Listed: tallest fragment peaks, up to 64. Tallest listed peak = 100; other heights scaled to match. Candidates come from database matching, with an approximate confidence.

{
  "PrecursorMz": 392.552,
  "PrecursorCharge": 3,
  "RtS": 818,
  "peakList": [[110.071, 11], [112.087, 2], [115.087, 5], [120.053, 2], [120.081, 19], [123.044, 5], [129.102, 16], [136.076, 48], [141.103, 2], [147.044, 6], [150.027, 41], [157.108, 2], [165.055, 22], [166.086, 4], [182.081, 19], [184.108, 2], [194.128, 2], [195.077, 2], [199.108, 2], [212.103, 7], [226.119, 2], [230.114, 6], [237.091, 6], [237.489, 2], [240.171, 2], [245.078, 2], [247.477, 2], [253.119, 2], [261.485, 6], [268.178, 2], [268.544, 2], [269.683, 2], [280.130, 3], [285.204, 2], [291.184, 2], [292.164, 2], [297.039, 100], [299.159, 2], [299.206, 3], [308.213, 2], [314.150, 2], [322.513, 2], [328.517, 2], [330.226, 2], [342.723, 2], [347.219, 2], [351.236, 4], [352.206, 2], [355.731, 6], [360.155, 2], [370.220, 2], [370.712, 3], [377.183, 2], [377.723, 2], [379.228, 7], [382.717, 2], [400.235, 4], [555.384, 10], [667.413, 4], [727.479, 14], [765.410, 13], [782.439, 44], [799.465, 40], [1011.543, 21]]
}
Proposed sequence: RKRRSDPNF (confidence 99%)
Chemical formula: C49H82N20O14; Explained intensity: 24%; Protein match: Mitochondrial import receptor subunit TOM20 homolog (TOMM20, Q15388); Protein positions: 26-34; Species: Homo sapiens
Identified fragments:
immonium R-NH3 112.087
immonium F 120.081
y1 166.086
b2-NH3 268.178
y2 280.130
b2 285.204
b4^2+ 299.206
b5^2+ 342.723
y3-NH3 360.155
y3 377.183
b6^2+ 400.235
b5-NH3 667.413
b6-NH3 782.439
b6 799.465

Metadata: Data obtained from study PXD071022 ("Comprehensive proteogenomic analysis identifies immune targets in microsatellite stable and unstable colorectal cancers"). Derived from Homo sapiens. Sample details: material: primary tumor tissue (colon); clinical group: colorectal adenocarcinoma; extract: HLA class I peptides (W6/32 immunoprecipitation). A protease was not used on the sample before the peptides were measured. Acquisition instrument: Orbitrap Ascend.